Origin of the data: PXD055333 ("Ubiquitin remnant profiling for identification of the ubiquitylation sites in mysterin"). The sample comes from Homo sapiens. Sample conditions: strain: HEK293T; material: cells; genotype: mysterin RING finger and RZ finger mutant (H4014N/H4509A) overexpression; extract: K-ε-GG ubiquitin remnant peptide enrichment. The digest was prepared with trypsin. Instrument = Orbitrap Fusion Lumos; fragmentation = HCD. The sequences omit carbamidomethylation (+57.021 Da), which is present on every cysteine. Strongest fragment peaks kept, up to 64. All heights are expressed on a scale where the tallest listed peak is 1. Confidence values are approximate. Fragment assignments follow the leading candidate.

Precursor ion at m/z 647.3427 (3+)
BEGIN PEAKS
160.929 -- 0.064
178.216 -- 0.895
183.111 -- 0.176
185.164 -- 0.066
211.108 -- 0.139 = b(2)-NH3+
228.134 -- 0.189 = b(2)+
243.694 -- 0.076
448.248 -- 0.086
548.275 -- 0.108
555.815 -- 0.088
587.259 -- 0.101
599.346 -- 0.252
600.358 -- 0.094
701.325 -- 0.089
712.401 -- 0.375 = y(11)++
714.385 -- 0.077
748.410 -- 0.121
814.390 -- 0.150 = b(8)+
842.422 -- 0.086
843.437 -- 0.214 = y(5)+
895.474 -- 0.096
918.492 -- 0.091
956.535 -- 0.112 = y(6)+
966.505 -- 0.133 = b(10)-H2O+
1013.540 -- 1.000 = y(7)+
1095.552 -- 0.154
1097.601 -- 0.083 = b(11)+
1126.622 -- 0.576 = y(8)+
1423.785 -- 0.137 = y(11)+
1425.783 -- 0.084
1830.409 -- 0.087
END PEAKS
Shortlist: {"LNSSDPSLIGLK[GG]QYYK": "more likely than not, 80%", "LNSSDPSLIGLKQYYK[GG]": "less likely, 10%"}
Positional isomers that this scan does not fully resolve.
Protein: Probable ATP-dependent RNA helicase DDX20 (DDX20, Q9UHI6); Protein positions: 266-281; Precursor neutral mass: 1939.006 Da